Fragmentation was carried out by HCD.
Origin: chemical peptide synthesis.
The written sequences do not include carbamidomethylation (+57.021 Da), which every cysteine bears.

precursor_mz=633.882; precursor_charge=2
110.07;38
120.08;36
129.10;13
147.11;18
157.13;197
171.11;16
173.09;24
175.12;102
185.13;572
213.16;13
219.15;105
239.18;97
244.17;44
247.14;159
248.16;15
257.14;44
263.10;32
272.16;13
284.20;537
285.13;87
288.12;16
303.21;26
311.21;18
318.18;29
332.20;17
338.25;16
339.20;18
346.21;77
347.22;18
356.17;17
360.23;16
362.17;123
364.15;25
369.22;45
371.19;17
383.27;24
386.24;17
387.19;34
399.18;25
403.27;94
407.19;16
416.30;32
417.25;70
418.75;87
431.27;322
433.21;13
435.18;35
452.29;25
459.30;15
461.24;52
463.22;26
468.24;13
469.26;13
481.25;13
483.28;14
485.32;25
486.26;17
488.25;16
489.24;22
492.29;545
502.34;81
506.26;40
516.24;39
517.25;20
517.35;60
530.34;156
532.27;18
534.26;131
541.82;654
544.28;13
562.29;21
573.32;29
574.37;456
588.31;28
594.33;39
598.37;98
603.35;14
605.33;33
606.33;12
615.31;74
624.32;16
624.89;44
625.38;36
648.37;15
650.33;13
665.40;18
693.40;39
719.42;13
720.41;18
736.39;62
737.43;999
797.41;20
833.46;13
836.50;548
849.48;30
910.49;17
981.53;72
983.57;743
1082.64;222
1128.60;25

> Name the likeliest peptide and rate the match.
ALVFVYGTLKR (very strong)

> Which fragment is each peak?
ion	m/z
immonium F	120.08
a2	157.13
y1	175.12
b2	185.13
int(LV)	213.16
int(VF-CO)	219.15
int(VF)	247.14
int(GTL)	272.16
b3	284.20
y2	303.21
int(VFV)	346.21
int(LVF)	360.23
y6++	369.22
a4	403.27
y3	416.30
y7++	418.75
b4	431.27
int(LVFV)	459.30
y8-H2O++	483.28
y8++	492.29
a5	502.34
y4	517.35
b5	530.34
y9++	541.82
y5	574.37
y10++	598.37
a6	665.40
b6	693.40
y6-H2O	719.42
y6-NH3	720.41
y6	737.43
b8-H2O	833.46
y7	836.50
y8	983.57
y9	1082.64

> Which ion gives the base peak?
The peak at m/z 737.43 belongs to y6, i.e. the last 6 residues (YGTLKR), charge 1+.

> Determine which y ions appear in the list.
y1, y2, y3, y4, y5, y6, y7, y8, y9 and y10.